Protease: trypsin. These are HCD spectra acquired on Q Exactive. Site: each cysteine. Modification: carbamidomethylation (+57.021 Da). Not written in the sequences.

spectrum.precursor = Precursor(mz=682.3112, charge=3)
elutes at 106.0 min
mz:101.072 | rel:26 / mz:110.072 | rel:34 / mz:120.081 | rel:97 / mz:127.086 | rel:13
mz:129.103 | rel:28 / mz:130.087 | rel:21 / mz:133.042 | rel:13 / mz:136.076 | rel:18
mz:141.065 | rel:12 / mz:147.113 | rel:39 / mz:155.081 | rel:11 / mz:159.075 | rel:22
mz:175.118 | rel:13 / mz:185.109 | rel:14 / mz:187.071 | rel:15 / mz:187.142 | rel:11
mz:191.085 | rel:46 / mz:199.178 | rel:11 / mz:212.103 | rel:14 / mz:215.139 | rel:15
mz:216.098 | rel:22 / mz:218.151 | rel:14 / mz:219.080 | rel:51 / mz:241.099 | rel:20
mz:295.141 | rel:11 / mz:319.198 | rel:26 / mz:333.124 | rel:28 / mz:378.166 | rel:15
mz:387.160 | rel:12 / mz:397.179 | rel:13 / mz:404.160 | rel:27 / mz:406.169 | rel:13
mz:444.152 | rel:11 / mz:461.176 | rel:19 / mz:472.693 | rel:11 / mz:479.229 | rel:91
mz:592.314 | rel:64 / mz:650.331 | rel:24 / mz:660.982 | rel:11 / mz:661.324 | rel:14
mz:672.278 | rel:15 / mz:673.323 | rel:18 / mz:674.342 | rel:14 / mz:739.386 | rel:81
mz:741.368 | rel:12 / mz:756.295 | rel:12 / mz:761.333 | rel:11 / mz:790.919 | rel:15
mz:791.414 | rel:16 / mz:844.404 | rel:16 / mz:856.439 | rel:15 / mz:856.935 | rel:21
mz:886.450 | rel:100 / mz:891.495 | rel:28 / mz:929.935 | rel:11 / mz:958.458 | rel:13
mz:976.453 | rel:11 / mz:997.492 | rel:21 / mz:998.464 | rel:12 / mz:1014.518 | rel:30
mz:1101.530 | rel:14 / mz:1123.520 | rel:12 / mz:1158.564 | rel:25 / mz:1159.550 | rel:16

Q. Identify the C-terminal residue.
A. K = lysine.

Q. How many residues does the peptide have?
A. The peptide has 19 residues.

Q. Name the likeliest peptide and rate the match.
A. M[Oxidation]ANAGPNTNGSQFFICTAK
Estimated probability: 0.99

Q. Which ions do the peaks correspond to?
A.
ion	m/z
immonium Q	101.072
immonium F	120.081
y(1)-H2O	129.103
y(1)-NH3	130.087
immonium C(cam)	133.042
y(1)	147.113
b(2)-CH4SO	155.081
a(2)	191.085
PN internal	212.103
NT internal	216.098
y(2)	218.151
b(2)	219.080
y(3)	319.198
b(3)	333.124
NTNG internal	387.160
b(4)	404.160
b(5)-NH3	444.152
y(4)	479.229
y(5)	592.314
precursor-CH4SO³⁺	660.982
b(7)	672.278
y(6)	739.386
b(8)-NH3	756.295
y(7)	886.450
y(8)	1014.518
y(10)	1158.564

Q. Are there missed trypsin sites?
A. It has none.